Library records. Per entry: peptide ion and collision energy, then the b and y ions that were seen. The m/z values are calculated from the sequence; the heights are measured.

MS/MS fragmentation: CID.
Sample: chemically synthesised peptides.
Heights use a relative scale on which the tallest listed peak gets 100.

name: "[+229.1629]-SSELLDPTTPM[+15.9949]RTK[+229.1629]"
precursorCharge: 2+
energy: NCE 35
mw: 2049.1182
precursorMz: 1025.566
mz_array: [874.472, 1176.661, 971.525, 588.834, 533.277, 646.361, 759.445, 877.513, 1291.688]
intensity_array: [100, 60, 14, 7, 5, 5, 5, 2, 2]
assignment: ["b6", "y8", "b7", "y8++", "b3", "b4", "b5", "y5", "y9"]

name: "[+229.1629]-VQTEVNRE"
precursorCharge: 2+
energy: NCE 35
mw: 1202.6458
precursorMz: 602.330
mz_array: [528.804, 687.387, 517.273, 875.422, 786.456, 329.239, 558.345, 457.297, 900.499, 747.363, 418.204, 646.315, 304.162, 438.215]
intensity_array: [100, 99, 68, 53, 49, 29, 27, 24, 23, 21, 7, 7, 5, 2]
assignment: ["b7++", "b4", "y4", "y7", "b5", "b1", "b3", "b2", "b6", "y6", "y3", "y5", "y2", "y7++"]

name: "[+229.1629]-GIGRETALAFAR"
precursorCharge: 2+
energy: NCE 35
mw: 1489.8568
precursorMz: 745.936
mz_array: [658.880, 1316.752, 549.827, 623.361, 878.473, 613.398, 514.309, 1098.647, 1245.715, 400.276, 648.383, 1027.610, 749.430, 287.192, 457.297, 914.526, 464.262, 577.346, 602.844, 393.224, 457.766, 546.301, 843.489, 422.248, 1091.596, 246.156, 517.791, 375.219, 1034.574, 1204.680]
intensity_array: [100, 72, 65, 64, 36, 28, 27, 27, 24, 16, 14, 14, 12, 11, 11, 9, 8, 8, 8, 7, 5, 5, 5, 4, 4, 3, 3, 1, 1, 1]
assignment: ["b11++", "b11", "b9++", "b10++", "y8", "b4", "b8++", "b9", "b10", "b2", "y6", "b8", "y7", "b1", "b3", "b7", "y4", "y5", "y11++", "y3", "b7++", "y10++", "b6", "b6++", "y10", "y2", "y9++", "y7++", "y9", "y11"]

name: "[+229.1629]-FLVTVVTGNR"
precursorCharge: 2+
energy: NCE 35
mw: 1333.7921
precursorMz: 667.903
mz_array: [958.568, 845.484, 746.416, 645.368, 377.239, 490.323, 589.391, 888.576, 789.507, 690.439, 989.623, 546.299, 1160.688, 447.231, 346.183, 1046.645, 479.788, 289.162, 323.188, 423.246]
intensity_array: [100, 95, 84, 81, 80, 74, 74, 59, 54, 42, 21, 19, 19, 12, 3, 3, 2, 1, 1, 1]
assignment: ["y9", "y8", "y7", "y6", "b1", "b2", "b3", "b6", "b5", "b4", "b7", "y5", "b9", "y4", "y3", "b8", "y9++", "y2", "y6++", "y8++"]

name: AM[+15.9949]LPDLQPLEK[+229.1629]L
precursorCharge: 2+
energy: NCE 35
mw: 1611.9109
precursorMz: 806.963
mz_array: [828.539, 741.415, 641.384, 697.926, 785.386, 1281.762, 956.598, 657.328, 618.402, 489.360, 332.164, 1069.682, 544.244, 731.486, 771.444, 995.523, 1124.566, 1184.709, 1394.846, 429.217, 478.803]
intensity_array: [100, 73, 63, 62, 56, 31, 24, 21, 11, 9, 6, 5, 4, 4, 4, 3, 3, 2, 2, 1, 1]
assignment: ["y5", "b11++", "y9++", "y10++", "b7", "y9", "y6", "b6", "y3", "y2", "b3", "y7", "b5", "y4", "y11++", "b9", "b10", "y8", "y10", "b4", "y6++"]

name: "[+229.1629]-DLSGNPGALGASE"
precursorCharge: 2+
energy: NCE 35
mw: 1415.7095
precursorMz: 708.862
mz_array: [716.378, 701.346, 1054.573, 941.489, 476.235, 345.197, 1182.632, 363.151, 458.281, 1111.594, 235.092, 547.272, 602.335, 870.452, 545.313, 872.411, 815.389, 959.443, 1072.527, 306.130, 604.294, 813.430]
intensity_array: [100, 82, 74, 66, 31, 26, 25, 16, 12, 12, 10, 10, 10, 9, 7, 6, 4, 4, 4, 3, 3, 1]
assignment: ["b5", "y8", "b9", "b8", "y5", "b1", "b11", "y4", "b2", "b10", "y2", "y6", "b4", "b7", "b3", "y10", "y9", "y11", "y12", "y3", "y7", "b6"]

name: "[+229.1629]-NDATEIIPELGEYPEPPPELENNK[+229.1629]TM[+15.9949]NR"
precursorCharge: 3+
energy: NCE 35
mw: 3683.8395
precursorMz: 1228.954
mz_array: [986.536, 892.962, 1350.163, 1900.938, 873.452, 1674.842, 1006.009, 1087.541, 760.367, 1511.779, 1613.811, 1180.573, 1784.916, 1406.705, 1122.589, 1325.715, 459.240, 1212.631, 844.435, 1463.247, 1687.864, 530.277, 795.909, 894.503, 1152.062, 1527.768, 1755.871, 631.325, 1578.292, 1590.811, 1625.332, 561.798, 682.861, 957.483, 1008.546, 1083.588, 1251.631, 1301.636, 1364.715, 1382.736, 1493.758, 1574.808, 1671.324, 1698.850, 1913.959]
intensity_array: [100, 82, 61, 49, 43, 31, 30, 28, 23, 23, 21, 20, 20, 16, 13, 13, 11, 11, 10, 10, 10, 7, 7, 7, 7, 7, 7, 5, 5, 5, 5, 3, 3, 3, 3, 3, 3, 3, 3, 3, 3, 3, 3, 2, 2]
assignment: ["b7", "y13++", "y21++", "b15", "b6", "b13", "y15++", "y16++", "b5", "b12", "y26++", "y18++", "y13", "y22++", "y7", "b10", "b2", "b9", "y12++", "y23++", "y12", "b3", "y11++", "y5", "y17++", "y24++", "b27++", "b4", "y25++", "y11", "b25++", "y7++", "y9++", "y14++", "y6", "b8", "y8", "y20++", "y9", "b11", "y10", "b24++", "y27++", "b26++", "y14"]

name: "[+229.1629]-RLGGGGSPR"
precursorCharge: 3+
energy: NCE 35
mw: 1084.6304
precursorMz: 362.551
mz_array: [407.740, 350.690, 456.267, 175.119, 416.225, 473.247, 272.172, 335.714, 307.203, 278.692, 530.268, 193.639, 386.271, 265.638, 587.290, 499.355, 237.127, 294.148, 250.181, 208.616, 700.374, 556.377, 180.106, 364.224]
intensity_array: [100, 75, 53, 48, 33, 29, 26, 24, 17, 16, 16, 13, 10, 9, 9, 7, 6, 6, 5, 4, 4, 3, 2, 2]
assignment: ["b7++", "y8++", "b8++", "y1", "y4", "y5", "y2", "b5++", "b4++", "b3++", "y6", "b1++", "b1", "y6++", "y7", "b2", "y5++", "y7++", "b2++", "y4++", "y8", "b3", "y3++", "b6++"]

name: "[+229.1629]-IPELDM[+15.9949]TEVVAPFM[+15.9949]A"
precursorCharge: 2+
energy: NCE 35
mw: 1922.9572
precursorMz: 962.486
mz_array: [1443.760, 481.212, 1372.723, 552.249, 1273.655, 944.496, 651.317, 1174.586, 750.385, 384.159, 1581.718, 343.254, 797.461, 440.307, 682.434, 1045.544, 1687.881]
intensity_array: [100, 64, 53, 41, 15, 10, 7, 6, 5, 3, 3, 2, 2, 1, 1, 1, 1]
assignment: ["b11", "y4", "b10", "y5", "b9", "b6", "y6", "b8", "y7", "y3", "y14", "b1", "b5", "b2", "b4", "b7", "b13"]